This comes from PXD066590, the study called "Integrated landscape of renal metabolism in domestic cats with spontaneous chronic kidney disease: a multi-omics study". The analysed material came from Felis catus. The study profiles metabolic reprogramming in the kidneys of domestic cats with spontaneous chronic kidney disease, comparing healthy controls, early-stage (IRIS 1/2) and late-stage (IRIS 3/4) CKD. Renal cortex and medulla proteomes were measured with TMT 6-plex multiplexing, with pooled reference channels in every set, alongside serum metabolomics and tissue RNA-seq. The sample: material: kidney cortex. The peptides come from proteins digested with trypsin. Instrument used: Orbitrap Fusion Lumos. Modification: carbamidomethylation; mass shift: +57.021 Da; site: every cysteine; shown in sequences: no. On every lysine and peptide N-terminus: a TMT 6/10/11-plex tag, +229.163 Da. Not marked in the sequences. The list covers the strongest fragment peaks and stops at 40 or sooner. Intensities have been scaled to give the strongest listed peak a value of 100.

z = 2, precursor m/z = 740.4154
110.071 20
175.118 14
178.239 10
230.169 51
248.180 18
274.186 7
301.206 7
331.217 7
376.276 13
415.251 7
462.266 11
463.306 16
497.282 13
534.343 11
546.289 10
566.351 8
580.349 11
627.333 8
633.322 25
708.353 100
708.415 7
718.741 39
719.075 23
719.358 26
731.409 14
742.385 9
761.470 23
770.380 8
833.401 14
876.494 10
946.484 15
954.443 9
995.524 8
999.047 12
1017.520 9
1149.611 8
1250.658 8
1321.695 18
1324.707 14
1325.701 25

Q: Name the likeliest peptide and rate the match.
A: TCLDNLASK (prob. 0.99)

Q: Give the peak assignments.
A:
- intact tag, 230.17
- b1, 331.22
- y1, 376.28
- y2, 463.31
- y3, 534.34
- b4, 719.36
- precursor-H2O++, 731.41
- y5, 761.47
- b5, 833.40
- y6, 876.49
- b6, 946.48
- b7, 1017.52
- y8, 1149.61

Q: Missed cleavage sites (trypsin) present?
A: No missed cleavages.